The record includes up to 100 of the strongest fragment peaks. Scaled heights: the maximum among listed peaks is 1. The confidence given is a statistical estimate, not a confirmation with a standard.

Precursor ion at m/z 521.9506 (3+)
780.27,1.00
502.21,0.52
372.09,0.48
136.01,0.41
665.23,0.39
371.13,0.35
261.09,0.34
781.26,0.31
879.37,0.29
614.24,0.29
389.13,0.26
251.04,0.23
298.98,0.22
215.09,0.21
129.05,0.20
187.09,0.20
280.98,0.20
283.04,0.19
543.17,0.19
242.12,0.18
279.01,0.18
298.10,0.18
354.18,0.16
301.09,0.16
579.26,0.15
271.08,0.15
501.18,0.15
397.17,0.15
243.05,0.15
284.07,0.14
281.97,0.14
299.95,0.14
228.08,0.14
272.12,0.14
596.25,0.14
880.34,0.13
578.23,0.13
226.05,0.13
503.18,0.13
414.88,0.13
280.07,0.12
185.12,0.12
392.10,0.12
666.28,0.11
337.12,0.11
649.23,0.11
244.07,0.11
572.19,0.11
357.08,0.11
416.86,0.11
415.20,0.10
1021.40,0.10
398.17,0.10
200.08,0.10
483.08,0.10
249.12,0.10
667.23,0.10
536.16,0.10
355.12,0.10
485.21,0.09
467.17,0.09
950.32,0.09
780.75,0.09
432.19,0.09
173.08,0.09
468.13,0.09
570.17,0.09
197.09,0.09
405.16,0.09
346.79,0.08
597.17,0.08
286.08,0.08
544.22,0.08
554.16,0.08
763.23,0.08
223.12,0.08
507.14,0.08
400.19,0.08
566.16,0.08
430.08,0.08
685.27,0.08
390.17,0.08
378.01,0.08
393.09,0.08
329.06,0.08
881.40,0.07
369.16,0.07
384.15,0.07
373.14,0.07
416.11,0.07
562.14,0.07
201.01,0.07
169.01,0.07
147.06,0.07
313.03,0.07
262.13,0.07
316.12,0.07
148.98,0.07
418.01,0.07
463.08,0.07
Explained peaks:
- 147.06: y1+ +K
- 261.09: y2+ +N
- 389.13: y3+ +Q
- 502.21: y4+ +I
- 665.23: y5+ +Y
- 780.27: y6+ +D
- 879.37: y7+ +V
- 950.32: y8+ +A
- 1021.40: y9+ +A
- 215.09: b2+ +IT
- 316.12: b3+ +T
- 415.20: b4+ +V
- 543.17: b5+ +Q
- 614.24: b6+ +A
- 685.27: b7+ +A
- 129.05: y1-H2O+
- 371.13: y3-H2O+
- 372.09: y3-NH3+
- 485.21: y4-NH3+
- 197.09: b2-H2O+
- 298.10: b3-H2O+
- 397.17: b4-H2O+
- 596.25: b6-H2O+
- 187.09: a2+
- 136.01: Y immonium
- 373.14: y3-NH3+ M+1
- 390.17: y3+ M+1
- 503.18: y4+ M+1
- 544.22: b5+ M+1
- 666.28: y5+ M+1
- 880.34: y7+ M+1
Hits: {"ITTVQAAVDYIQNK": 0.99}
PTMs: none; Backbone bonds with an ion: 12 of 13; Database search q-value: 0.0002; Neutral mass: 1562.830 Da; Residues whose order the peaks leave open: I1-T2

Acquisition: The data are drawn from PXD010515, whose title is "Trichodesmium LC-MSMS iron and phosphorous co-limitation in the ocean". Derived from Trichodesmium erythraeum IMS101. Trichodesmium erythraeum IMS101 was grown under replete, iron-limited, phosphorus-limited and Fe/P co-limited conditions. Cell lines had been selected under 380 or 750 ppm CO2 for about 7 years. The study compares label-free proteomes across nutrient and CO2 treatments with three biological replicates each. Experimental condition: strain: IMS101. The peptides come from proteins digested with trypsin. Mass spectrometer: Orbitrap Fusion. Fragment m/z values are accurate only to about 0.5.